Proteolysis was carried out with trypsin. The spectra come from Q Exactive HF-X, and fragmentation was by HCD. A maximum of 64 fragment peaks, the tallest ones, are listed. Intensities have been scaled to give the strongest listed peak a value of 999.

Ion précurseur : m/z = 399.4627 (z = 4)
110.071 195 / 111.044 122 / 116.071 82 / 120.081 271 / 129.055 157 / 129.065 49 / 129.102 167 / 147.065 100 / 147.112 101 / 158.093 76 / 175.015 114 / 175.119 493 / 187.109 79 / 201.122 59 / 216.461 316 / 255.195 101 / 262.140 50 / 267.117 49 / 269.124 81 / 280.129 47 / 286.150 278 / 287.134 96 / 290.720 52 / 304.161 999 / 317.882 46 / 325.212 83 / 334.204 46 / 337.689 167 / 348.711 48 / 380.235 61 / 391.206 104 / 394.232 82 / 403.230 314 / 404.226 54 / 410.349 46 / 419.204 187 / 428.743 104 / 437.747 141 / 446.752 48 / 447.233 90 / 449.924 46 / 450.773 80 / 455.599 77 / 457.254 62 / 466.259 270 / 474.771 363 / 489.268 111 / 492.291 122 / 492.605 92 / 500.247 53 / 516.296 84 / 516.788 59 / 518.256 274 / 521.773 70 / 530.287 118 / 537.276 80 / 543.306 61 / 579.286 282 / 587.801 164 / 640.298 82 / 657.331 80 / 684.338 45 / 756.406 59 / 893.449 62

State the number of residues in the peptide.
14 residues.

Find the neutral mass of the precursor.
A neutral mass of 1593.822 Da follows from (m/z − 1.00728) × 4.

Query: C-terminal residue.
R, that is, arginine.

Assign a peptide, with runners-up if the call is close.
EGIHVRLSGQDVER, probability 99%

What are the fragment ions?
110.071 is H immonium | 158.093 is y1-NH3 | 175.119 is y1 | 201.122 is internal LS | 286.150 is y2-H2O | 287.134 is y2-NH3 | 304.161 is y2 | 337.689 is b6-H2O^2+ | 394.232 is b7-H2O^2+ | 403.230 is y3 | 419.204 is b4-H2O | 437.747 is b8-H2O^2+ | 446.752 is b8^2+ | 466.259 is b9-H2O^2+ | 489.268 is y13^3+ | 500.247 is y4-H2O | 518.256 is y4 | 587.801 is b11-H2O^2+

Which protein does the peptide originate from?
2-oxoglutarate dehydrogenase complex component E1 (Ogdh, Q60597), residues 667 to 680; the same sequence is also encoded elsewhere (other genes: 1).

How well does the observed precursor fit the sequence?
Since the calculated m/z is 399.4629, the error works out to -0.4 ppm.